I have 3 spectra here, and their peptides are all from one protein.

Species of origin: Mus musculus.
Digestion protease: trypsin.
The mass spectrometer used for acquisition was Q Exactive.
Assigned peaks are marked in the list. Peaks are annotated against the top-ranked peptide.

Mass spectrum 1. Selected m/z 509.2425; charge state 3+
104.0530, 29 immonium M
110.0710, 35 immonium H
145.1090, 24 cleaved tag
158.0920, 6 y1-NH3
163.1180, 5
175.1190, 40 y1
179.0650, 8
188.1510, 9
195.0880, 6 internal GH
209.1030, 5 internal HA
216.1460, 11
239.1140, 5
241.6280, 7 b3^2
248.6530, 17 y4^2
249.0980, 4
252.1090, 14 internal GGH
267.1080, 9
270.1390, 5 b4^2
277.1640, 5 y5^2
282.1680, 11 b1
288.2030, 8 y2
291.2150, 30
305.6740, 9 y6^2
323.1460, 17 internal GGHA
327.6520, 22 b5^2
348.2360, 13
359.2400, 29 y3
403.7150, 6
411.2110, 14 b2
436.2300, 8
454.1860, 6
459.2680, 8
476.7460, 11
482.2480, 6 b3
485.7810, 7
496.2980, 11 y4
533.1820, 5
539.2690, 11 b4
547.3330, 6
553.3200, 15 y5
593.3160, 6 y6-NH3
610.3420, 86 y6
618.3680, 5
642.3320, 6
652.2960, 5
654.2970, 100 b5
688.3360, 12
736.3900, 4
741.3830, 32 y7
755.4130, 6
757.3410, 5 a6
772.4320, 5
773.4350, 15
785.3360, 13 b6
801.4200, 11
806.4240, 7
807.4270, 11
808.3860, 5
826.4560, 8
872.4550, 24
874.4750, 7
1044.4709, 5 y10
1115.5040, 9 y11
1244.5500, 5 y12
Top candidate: (+144.10)-HEAGDMMGGHAIR
Posterior probability: 99%
Runners-up: none found

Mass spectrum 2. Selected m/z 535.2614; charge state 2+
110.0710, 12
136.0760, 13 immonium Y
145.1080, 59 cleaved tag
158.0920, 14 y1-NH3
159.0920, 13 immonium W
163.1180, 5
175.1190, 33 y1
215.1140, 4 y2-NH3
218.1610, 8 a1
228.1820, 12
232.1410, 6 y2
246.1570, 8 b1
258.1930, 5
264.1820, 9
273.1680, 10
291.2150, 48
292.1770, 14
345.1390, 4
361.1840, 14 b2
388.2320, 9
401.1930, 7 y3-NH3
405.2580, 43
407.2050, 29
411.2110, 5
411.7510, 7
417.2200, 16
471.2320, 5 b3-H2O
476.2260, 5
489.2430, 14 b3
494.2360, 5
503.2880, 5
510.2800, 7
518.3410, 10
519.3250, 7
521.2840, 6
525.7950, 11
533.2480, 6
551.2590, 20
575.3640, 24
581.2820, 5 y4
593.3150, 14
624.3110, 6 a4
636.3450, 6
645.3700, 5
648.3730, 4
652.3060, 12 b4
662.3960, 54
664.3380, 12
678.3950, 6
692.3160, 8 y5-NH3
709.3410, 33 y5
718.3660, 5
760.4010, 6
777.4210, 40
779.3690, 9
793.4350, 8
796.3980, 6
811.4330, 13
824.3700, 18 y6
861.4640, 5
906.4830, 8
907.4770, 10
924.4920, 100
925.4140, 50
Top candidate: (+144.10)-TDQYWGR
Posterior probability: 99%
Runners-up: none found

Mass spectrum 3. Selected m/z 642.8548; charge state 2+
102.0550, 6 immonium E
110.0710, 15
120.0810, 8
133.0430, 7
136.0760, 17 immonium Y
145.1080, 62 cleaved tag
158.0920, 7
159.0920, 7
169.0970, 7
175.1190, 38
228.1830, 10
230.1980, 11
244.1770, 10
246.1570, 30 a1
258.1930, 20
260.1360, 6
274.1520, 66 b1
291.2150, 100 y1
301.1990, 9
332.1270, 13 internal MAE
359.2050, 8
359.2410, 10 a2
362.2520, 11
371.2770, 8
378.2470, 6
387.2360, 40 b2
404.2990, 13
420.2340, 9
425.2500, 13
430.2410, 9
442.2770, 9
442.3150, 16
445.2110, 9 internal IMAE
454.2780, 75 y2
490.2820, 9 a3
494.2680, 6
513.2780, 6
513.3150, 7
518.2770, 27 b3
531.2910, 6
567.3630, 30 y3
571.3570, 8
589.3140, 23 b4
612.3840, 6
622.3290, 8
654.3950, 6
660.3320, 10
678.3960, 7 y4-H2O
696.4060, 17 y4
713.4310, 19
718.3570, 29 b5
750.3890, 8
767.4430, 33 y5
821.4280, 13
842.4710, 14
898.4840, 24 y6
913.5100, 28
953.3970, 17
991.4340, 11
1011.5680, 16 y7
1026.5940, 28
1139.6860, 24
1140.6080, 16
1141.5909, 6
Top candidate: (+144.10)-EIMAEIYK(+144.10)
Posterior probability: 90%
Runners-up: none found

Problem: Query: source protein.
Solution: Cathepsin B (Ctsb, P10605).

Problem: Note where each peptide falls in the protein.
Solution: EIMAEIYK (238-245), HEAGDMMGGHAIR (269-281), TDQYWGR (332-338).

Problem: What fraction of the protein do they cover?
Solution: 8% of the protein: 28 of 339 residues.